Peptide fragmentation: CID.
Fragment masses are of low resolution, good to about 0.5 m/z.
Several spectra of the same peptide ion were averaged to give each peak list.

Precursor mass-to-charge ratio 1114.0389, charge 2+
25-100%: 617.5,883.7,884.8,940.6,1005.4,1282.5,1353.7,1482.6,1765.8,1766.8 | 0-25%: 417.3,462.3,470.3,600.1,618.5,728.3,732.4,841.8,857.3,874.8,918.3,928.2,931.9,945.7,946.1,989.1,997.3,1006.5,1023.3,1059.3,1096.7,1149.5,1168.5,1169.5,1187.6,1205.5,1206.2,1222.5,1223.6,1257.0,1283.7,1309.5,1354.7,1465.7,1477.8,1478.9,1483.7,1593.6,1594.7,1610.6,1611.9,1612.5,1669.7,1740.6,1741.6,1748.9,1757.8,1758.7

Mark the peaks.
470.3 → y4
617.5 → y5 +F
732.4 → y6 +D
918.3 → y7 +W
1005.4 → y8 +S
1168.5 → y9 +Y
1282.5 → y10 +N
1353.7 → y11 +A
1482.6 → y12 +E
1611.9 → y13 +E
1765.8 → y15 +PG
883.7 → y15^2
940.6 → y16^2 +N
997.3 → y17^2 +L
462.3 → b4
1059.3 → b10
1222.5 → b11 +Y
1309.5 → b12 +S
1610.6 → b14 +WD
1757.8 → b15 +F
1465.7 → y12-NH3
728.3 → b7-NH3
857.3 → b8-NH3
1205.5 → b11-NH3
1740.6 → b15-NH3
618.5 → y5 M+1
1006.5 → y8 M+1
1169.5 → y9 M+1
1223.6 → b11 M+1
1283.7 → y10 M+1
1354.7 → y11 M+1
1483.7 → y12 M+1
1741.6 → b15-NH3 M+1
1758.7 → b15 M+1
1766.8 → y15 M+1

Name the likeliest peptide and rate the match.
{"YALNPGEEANYSWDFPILK": "confident"}

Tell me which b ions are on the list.
b4, b10, b11, b12, b14 and b15.

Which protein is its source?
Intermembrane lipid transfer protein vps1302 (vps1302, O42926), residues 2345 to 2363.

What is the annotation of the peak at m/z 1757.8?
m/z 1757.8 corresponds to b15, i.e. the first 15 residues (YALNPGEEANYSWDF), charge 1+.

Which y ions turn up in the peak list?
y4, y5, y6, y7, y8, y9, y10, y11, y12, y13, y15, y16 and y17.